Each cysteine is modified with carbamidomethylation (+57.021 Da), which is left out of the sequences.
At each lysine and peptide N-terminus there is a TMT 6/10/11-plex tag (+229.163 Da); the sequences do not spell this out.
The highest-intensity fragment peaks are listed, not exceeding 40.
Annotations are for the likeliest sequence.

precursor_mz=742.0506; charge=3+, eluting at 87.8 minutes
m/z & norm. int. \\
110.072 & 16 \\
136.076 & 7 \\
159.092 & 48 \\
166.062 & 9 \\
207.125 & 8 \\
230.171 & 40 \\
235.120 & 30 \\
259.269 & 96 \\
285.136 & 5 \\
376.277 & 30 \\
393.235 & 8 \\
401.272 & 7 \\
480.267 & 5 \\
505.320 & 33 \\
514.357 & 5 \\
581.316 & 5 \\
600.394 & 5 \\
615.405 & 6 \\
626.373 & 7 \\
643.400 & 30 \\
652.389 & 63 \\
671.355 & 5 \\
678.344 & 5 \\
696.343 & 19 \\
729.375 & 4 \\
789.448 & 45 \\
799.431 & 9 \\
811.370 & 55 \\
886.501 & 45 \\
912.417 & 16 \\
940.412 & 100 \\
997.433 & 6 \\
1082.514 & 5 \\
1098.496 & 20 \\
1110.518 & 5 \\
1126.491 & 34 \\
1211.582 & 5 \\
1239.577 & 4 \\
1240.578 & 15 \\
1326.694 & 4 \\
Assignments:
376.277 → y1 +K
505.320 → y2 +E
652.389 → y3 +F
789.448 → y4 +H
886.501 → y5 +P
393.235 → b1 +Y
480.267 → b2 +S
581.316 → b3 +T
696.343 → b4 +D
811.370 → b5 +D
940.412 → b6 +E
1126.491 → b7 +W
1239.577 → b8 +L
912.417 → a6
1098.496 → a7
1211.582 → a8
207.125 → internal PH-CO
235.120 → internal PH
285.136 → internal HF
110.072 → imm H
136.076 → imm Y
159.092 → imm W
230.171 → intact tag
First choice: YSTDDEWLVPHFEK 99%
Modifications: only the fixed ones
Elemental formula: C98[13C]8H152N20[15N]2O30
Theoretical neutral mass: 2223.1254 Da
Precursor error: +2.1 ppm
Protein match: Uncharacterized protein YyaL (yyaL, P37512)
Position in protein: 257-270
Organism: Bacillus subtilis

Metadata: Species: Bacillus subtilis PY79. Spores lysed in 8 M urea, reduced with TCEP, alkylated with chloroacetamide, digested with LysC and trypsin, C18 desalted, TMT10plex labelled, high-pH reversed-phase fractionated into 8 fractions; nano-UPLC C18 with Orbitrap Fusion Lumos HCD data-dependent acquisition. Conditions of this sample: strain: PY79; material: mature spores; extract: high pH reversed-phase peptide fraction; fraction: 3. Proteolysis: trypsin.